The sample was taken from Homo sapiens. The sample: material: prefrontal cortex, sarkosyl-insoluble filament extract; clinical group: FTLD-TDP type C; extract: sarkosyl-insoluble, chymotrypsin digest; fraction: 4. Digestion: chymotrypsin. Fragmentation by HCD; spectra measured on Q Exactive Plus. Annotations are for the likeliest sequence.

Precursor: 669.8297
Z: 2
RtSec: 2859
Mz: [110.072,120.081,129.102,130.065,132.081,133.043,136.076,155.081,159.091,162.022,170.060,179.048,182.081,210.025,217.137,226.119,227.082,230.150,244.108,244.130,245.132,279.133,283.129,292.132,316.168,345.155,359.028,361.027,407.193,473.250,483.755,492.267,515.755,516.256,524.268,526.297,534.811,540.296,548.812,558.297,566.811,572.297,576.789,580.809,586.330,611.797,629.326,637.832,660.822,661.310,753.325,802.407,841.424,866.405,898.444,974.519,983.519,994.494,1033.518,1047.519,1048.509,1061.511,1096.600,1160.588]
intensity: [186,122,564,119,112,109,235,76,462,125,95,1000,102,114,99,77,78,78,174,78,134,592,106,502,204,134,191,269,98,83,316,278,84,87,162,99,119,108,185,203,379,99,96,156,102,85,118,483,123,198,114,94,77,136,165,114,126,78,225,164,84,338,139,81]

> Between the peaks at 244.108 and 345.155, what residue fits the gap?
Gap: 101.047 | Match: threonine (T) | Residue mass: 101.048

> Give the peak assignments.
y1 179.048, y2 292.132, precursor-CH4SO^2+ 637.832, imm. W 159.091, precursor-NH3^2+ 661.310, b2 244.108, b9 1047.519, b9^2+ 524.268, b10^2+ 580.809, y7 866.405, b3 345.155, precursor-H2O^2+ 660.822, y6 753.325, imm. C(cam) 133.043, b5 586.330, b10-NH3^2+ 572.297, y10^2+ 576.789, y7-CH4SO 802.407, b9-NH3^2+ isotope 516.256, b9-NH3^2+ 515.755, b4 473.250, y8 994.494

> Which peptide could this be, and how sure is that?
WGTKIKDAM[Oxidation]IC[Carbamidomethyl] - 0.99